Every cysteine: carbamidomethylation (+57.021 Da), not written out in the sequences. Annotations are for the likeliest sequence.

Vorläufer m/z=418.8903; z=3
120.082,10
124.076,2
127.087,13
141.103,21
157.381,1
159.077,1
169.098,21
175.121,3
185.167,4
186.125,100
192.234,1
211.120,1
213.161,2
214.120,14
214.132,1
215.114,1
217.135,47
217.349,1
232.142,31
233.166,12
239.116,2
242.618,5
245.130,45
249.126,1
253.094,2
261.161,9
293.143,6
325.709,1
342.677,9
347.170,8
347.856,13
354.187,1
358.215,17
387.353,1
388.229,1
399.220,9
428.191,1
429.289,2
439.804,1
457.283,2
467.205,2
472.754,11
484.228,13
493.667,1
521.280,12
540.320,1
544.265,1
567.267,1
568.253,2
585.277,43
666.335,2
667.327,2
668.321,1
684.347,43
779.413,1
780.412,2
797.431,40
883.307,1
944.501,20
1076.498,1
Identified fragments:
120.082	imm F
175.121	y1
185.167	internal LV-28
186.125	a2
211.120	internal TH-28
213.161	internal LV
214.120	b2
214.132	y2-18
215.114	y2-17
217.135	internal PF-28
232.142	y2
233.166	internal FL-28
239.116	internal TH
242.618	y4^2+
245.130	internal PF
253.094	internal HD
261.161	internal FL
293.143	y5^2+
342.677	y6^2+
347.170	y3
347.856	y9^3+
358.215	internal PFL
399.220	y7^2+
457.283	internal VPFL
467.205	y4-17
472.754	y8^2+
484.228	y4
521.280	y9^2+
567.267	y5-18
568.253	y5-17
585.277	y5
666.335	y6-18
684.347	y6
779.413	y7-18
780.412	y7-17
797.431	y7
944.501	y8
Call: NVPFLVTHDGR
Chance of being right: 99%
Not ruled out: none in contention
Modifications: none
Backbone bonds with an ion: 9 of 10
Source protein: 40S ribosomal protein S4 (LOC113495374, A0A7E5VNH5)
Location: 135-145

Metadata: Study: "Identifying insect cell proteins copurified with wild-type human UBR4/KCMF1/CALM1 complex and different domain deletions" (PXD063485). Material from Trichoplusia ni was analysed. Experimental condition: strain: High Five cells; material: purified recombinant human UBR4/KCMF1/CALM1 complex with copurified insect proteins; extract: HisTrap affinity and size-exclusion purification. The enzyme used for digestion was trypsin. For these measurements the instrument was Orbitrap Exploris 480 and fragmentation was done by HCD.